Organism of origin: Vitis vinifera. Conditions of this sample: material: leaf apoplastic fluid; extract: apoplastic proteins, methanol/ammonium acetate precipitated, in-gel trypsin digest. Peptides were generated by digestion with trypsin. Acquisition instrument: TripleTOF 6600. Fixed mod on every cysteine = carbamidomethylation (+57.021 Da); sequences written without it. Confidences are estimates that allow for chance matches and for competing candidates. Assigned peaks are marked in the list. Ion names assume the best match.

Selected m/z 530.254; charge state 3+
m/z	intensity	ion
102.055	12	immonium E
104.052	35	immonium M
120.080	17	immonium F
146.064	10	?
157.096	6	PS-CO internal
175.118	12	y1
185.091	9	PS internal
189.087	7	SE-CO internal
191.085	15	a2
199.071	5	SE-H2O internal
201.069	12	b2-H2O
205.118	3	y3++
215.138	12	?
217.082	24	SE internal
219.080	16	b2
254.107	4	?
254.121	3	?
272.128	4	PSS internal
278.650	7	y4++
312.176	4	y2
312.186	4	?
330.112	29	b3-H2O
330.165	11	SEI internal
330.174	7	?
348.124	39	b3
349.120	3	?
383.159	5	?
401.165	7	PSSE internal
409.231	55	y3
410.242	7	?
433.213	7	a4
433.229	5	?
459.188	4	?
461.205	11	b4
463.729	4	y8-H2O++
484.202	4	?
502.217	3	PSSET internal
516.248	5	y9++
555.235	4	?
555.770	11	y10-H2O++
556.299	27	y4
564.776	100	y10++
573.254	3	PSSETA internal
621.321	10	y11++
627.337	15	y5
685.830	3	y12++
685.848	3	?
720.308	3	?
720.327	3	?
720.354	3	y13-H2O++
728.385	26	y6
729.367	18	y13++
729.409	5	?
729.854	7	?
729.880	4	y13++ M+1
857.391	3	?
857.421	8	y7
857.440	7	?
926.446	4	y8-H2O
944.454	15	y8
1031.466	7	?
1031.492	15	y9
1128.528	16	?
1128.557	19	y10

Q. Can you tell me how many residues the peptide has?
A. Peptide length = 14 residues.

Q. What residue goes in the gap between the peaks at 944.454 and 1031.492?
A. Delta = 87.038; match: serine (S) (residue mass 87.032).

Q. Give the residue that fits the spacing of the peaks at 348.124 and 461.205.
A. The match is leucine or isoleucine (L/I): gap 113.081, residue mass 113.084.

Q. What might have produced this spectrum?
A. MSEIPSSETAFPHR (prob. 99%)

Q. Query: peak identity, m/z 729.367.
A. For m/z 729.367, the assignment is y13++: the last 13 residues (SEIPSSETAFPHR), charge 2+.

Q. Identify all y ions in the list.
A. y1, y2, y3, y4, y5, y6, y7, y8, y9, y10, y11, y12 and y13.

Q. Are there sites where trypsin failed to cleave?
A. None.